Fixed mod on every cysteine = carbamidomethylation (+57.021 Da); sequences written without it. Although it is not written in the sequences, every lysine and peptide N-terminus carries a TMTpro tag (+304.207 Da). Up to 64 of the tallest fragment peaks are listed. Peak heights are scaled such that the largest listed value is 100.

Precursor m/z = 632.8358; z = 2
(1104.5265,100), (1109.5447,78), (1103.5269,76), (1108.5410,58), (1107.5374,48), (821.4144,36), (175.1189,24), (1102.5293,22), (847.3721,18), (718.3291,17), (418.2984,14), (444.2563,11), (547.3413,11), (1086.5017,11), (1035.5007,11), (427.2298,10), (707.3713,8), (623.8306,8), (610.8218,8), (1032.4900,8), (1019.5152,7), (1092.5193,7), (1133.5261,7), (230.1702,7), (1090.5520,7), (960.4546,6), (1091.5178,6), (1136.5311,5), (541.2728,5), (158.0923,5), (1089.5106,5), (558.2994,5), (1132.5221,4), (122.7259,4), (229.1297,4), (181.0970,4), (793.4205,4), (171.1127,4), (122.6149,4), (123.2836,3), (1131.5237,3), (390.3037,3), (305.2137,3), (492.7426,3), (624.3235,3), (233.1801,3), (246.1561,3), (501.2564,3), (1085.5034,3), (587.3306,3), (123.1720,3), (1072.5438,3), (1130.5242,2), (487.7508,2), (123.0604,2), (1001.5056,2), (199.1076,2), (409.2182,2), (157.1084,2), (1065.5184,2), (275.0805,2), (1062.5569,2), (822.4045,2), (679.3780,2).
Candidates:
1) LECNPTAR, firm
Formula: C46[13C]7H90N14[15N]2O17S | Monoisotopic mass: 1263.6566 Da | Error: +0.3 ppm | Matched intensity: 29% | Organism: Mus musculus | Observed mass: 1263.657 Da | Residues whose order the peaks leave open: P5-T6
Interpreted peaks:
(1104.5265,100) n/a, (1109.5447,78) n/a, (1103.5269,76) n/a, (1108.5410,58) n/a, (1107.5374,48) n/a, (821.4144,36) b(4), (175.1189,24) y(1), (1102.5293,22) n/a, (847.3721,18) y(7), (718.3291,17) y(6), (418.2984,14) b(1), (444.2563,11) y(4), (547.3413,11) b(2), (1086.5017,11) n/a, (1035.5007,11) n/a, (427.2298,10) y(4)-NH3, (707.3713,8) b(3), (623.8306,8) precursor-H2O²⁺, (610.8218,8) n/a, (1032.4900,8) n/a, (1019.5152,7) b(6), (1092.5193,7) n/a, (1133.5261,7) n/a, (230.1702,7) n/a, (1090.5520,7) b(7), (960.4546,6) n/a, (1091.5178,6) n/a, (1136.5311,5) n/a, (541.2728,5) y(5)-NH3, (158.0923,5) y(1)-NH3, (1089.5106,5) n/a, (558.2994,5) y(5), (1132.5221,4) n/a, (122.7259,4) n/a, (229.1297,4) y(2)-NH3, (181.0970,4) n/a, (793.4205,4) a(4), (171.1127,4) n/a, (122.6149,4) n/a, (123.2836,3) n/a, (1131.5237,3) n/a, (390.3037,3) a(1), (305.2137,3) tag ion, (492.7426,3) n/a, (624.3235,3) precursor-NH3²⁺, (233.1801,3) n/a, (246.1561,3) y(2), (501.2564,3) n/a, (1085.5034,3) n/a, (587.3306,3) n/a, (123.1720,3) n/a, (1072.5438,3) b(7)-H2O, (1130.5242,2) n/a, (487.7508,2) n/a, (123.0604,2) n/a, (1001.5056,2) b(6)-H2O, (199.1076,2) n/a, (409.2182,2) n/a, (157.1084,2) y(1)-H2O, (1065.5184,2) n/a, (275.0805,2) n/a, (1062.5569,2) a(7), (822.4045,2) n/a, (679.3780,2) a(3).

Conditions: Organism of origin: Mus musculus. Proximity biotinylation with an Arl13b-TurboID knock-in mouse was used to map the proteome of primary cilia in brain and compare it with kidney cilia. Streptavidin-enriched biotinylated proteins from TurboID and control tissues were quantified by multiplexed TMTpro proteomics after high-pH fractionation. Conditions of this sample: extract: streptavidin-enriched biotinylated proteins; fraction: fraction 4. Digest: trypsin. Fragmentation type: HCD.